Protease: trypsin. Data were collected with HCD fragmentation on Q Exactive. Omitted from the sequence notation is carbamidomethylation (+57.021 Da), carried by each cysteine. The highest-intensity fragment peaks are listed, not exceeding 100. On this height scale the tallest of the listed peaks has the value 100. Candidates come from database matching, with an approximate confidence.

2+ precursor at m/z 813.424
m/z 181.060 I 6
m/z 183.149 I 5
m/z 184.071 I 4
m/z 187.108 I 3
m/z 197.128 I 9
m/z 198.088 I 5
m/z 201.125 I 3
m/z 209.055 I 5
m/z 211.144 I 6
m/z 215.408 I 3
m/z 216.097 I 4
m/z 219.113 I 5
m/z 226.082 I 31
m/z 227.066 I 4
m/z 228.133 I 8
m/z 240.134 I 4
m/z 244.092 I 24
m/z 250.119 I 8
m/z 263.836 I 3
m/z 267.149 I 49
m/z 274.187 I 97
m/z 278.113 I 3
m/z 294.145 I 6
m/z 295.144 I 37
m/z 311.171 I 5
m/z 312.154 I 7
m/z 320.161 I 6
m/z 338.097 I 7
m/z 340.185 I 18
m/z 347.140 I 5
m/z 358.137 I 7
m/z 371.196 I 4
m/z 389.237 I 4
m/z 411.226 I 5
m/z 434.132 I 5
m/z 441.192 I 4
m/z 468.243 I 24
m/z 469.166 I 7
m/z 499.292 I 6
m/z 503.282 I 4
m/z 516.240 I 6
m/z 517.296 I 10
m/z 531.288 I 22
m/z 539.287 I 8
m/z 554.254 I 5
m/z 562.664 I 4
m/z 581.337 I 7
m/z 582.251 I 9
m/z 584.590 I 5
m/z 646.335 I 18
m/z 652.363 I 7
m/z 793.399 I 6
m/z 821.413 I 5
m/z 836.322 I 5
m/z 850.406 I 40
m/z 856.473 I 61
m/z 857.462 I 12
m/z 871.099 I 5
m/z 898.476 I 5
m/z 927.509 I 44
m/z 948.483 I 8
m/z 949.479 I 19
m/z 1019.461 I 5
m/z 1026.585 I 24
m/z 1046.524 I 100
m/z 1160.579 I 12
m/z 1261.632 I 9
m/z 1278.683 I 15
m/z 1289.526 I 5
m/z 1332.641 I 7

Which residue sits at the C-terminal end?
Lysine, written K.

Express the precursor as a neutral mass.
(m/z − 1.00728) × 2 = 1624.833 Da.

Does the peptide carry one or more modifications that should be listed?
No modifications to list.

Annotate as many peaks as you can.
y3 +LEK	389.237
y4 +Q	517.296
y5 +E	646.335
y7 +PL	856.473
y8 +A	927.509
y9 +V	1026.585
b2 +EN	244.092
b2-H2O	226.082
b2-NH3	227.066
b4-H2O	469.166
b5-H2O	582.251
a2	216.097
internal PLE	340.185
internal NEN	358.137
internal PLEQ	468.243

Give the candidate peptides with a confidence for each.
ENENLVAPLEQLEK [confident, 99%]
Probably mixed in: FFATNPVGFDAADVR, charge 2, m/z 813.90; its peaks: y2 274.187, b2 295.144, y5 531.288, y8 850.406, y10 1046.524, y13 1332.641